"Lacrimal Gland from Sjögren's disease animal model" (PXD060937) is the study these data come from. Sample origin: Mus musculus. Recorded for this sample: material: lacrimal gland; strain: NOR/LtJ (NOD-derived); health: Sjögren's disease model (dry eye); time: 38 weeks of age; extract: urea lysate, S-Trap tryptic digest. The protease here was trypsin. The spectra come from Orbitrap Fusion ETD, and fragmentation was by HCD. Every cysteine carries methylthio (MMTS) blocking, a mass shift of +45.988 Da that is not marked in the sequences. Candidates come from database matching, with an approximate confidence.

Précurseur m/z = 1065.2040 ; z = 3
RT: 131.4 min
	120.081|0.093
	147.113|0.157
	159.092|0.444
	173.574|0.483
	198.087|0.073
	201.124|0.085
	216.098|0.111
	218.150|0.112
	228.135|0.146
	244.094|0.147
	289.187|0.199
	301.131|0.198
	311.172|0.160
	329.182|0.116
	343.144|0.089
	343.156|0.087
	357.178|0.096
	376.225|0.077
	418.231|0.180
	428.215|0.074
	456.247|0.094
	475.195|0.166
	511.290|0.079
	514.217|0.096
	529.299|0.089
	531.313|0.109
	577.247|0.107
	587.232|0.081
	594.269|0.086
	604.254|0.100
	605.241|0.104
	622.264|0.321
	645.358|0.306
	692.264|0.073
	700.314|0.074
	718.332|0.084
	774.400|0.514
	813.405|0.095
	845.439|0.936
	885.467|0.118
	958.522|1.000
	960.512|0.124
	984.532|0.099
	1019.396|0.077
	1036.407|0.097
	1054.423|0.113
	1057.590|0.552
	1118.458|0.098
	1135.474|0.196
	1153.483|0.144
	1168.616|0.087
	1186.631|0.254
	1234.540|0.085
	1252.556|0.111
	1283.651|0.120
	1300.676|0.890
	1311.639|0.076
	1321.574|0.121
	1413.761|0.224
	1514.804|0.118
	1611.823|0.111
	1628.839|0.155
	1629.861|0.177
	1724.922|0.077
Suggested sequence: SSWNFSEDTVVSILNTINEVIAENLEAAK (prob. 99%)
Intensity explained: 83%
Bonds covered: 20 of 28
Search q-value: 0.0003
Residues the ladder does not order: S1-N4, S6-T9, S12-L14
Fragment annotation:
- y(9), 958.522
- y(8), 845.439
- y(12), 1300.676
- y(10), 1057.590
- y(7), 774.400
- W immonium, 159.092
- b(5), 622.264
- y(6), 645.358
- y(11), 1186.631
- y(13), 1413.761
- y(3), 289.187
- int WN, 301.131
- b(10)-H2O, 1135.474
- y(4), 418.231
- b(4), 475.195
- int LNT-H2O, 311.172
- y(1), 147.113
- y(15), 1628.839
- int NE, 244.094
- int LN, 228.135
- b(10), 1153.483
- b(12)-H2O, 1321.574
- y(12)-NH3, 1283.651
- y(14), 1514.804
- int LNT, 329.182
- b(9), 1054.423
- y(2), 218.150
- y(15)-NH3, 1611.823
- b(11), 1252.556
- int NT, 216.098
- y(5), 531.313
- b(5)-NH3, 605.241
- b(5)-H2O, 604.254
- b(9)-H2O, 1036.407
- int INE, 357.178
- int INEV, 456.247
- F immonium, 120.081
- b(3)-H2O, 343.144
- y(10)++, 529.299
- y(11)-H2O, 1168.616
- a(5), 594.269
- y(2)-NH3, 201.124
- b(11)-H2O, 1234.540
- y(16)-NH3, 1724.922
- int IAEN, 428.215
- int NT-H2O, 198.087
- b(6)-NH3, 692.264